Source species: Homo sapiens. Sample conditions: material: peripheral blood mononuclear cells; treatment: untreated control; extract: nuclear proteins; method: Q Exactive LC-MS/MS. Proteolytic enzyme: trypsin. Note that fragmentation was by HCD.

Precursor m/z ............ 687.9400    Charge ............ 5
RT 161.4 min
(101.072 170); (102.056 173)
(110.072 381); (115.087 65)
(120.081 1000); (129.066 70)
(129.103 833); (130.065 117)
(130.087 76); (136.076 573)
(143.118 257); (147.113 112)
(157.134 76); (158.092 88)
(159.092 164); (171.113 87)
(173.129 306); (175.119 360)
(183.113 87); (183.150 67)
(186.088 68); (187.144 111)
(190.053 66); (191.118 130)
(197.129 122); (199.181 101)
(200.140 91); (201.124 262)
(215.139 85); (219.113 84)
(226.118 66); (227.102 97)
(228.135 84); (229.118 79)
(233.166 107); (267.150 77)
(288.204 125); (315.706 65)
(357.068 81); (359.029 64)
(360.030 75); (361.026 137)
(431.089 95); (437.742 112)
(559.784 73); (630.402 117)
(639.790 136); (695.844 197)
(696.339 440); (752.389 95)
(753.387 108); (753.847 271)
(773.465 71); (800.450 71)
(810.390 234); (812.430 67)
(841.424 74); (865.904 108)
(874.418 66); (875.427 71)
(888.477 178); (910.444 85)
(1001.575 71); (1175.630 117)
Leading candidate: FFKHFPELADSAINAQLDLC[+57.0215]EDEDVSIRR (0.90)
Mods: carbamidomethylation on C20; Elemental formula: C151H231N41O49S; Monoisotopic mass: 3434.6565 Da; Explained intensity: 42%; Bond coverage: 12 of 28; Order not shown by the fragments: F1-F5, P6-A12, N14-A15, E21-D22, E23-D24, V25-R28
Explained peaks: 175.119: y1; 630.402: y5; 315.706: y5++; 437.742: y7++; 559.784: y9++; 639.790: y10++; 696.339: y11++; 753.847: y12++; 810.390: y13++; 874.418: y14++; 910.444: y24+++; 695.844: b12++; 752.389: b13++; 158.092: y1-NH3; 865.904: y14-NH3++; 267.150: a2; 101.072: immonium Q; 102.056: immonium E; 110.072: immonium H; 120.081: immonium F